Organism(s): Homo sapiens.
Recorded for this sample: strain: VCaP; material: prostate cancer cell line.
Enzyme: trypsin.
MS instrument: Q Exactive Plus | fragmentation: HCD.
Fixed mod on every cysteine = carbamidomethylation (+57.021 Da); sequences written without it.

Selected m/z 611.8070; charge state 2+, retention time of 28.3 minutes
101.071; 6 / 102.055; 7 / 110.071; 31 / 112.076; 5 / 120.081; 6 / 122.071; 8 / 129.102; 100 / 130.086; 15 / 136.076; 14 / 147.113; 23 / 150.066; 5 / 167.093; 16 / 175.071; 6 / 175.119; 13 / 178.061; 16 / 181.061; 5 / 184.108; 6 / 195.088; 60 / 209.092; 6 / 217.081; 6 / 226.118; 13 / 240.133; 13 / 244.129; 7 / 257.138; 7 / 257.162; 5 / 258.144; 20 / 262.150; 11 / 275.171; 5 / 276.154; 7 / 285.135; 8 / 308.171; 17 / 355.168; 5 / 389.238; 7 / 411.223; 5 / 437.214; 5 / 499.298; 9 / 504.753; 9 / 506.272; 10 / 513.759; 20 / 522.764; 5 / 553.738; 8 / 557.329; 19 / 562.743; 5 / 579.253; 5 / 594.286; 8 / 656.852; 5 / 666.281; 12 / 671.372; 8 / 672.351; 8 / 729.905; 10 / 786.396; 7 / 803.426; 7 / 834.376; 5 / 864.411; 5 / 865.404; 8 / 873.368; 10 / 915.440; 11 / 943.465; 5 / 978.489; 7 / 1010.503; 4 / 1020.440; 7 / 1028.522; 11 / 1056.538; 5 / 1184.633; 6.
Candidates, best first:
- GAKKTAEM(ox)NEK (prob. 90%)
PTMs: oxidation on M8
Chemical formula: C49H87N15O19S
Theoretical neutral mass: 1221.6023 Da
Mass error: -2.4 ppm
Residues the ladder does not order: G1-K3, K4-A6, E7-N9
Fragment annotation: 101.071 (a2) | 102.055 (imm(E)) | 129.102 (y1-H2O) | 130.086 (y1-NH3) | 147.113 (y1) | 240.133 (b3-NH3) | 257.162 (b3) | 258.144 (y2-H2O) | 276.154 (y2) | 557.329 (b6) | 666.281 (y5)